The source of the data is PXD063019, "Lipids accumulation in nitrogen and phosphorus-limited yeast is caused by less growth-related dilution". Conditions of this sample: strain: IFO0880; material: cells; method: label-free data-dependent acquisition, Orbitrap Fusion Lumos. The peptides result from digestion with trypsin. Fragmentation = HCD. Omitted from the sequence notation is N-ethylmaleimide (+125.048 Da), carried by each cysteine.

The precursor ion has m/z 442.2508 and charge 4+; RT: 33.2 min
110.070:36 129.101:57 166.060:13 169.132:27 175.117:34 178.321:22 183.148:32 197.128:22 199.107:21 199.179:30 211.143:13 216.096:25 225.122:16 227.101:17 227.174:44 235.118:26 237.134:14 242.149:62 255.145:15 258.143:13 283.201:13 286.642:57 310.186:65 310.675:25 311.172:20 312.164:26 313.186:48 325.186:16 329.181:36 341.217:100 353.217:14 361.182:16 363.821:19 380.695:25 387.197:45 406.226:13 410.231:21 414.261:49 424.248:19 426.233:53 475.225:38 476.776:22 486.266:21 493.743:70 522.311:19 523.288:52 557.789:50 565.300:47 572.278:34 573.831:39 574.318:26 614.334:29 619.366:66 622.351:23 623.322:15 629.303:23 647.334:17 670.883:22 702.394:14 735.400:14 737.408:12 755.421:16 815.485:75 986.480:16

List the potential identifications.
{"KPEAPPPPHPVPPHLR": "secure, 99%"}

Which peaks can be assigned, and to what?
- imm. H, 110.070
- y1, 175.117
- y5 2+, 310.186
- b6 2+, 310.675
- b4, 426.233
- y8 2+, 476.776
- y4, 522.311
- b5, 523.288
- b11-H2O 2+, 565.300
- y10 2+, 573.831
- b11 2+, 574.318
- b12-NH3 2+, 614.334
- y5, 619.366
- y11 2+, 622.351
- y12 2+, 670.883
- y7, 815.485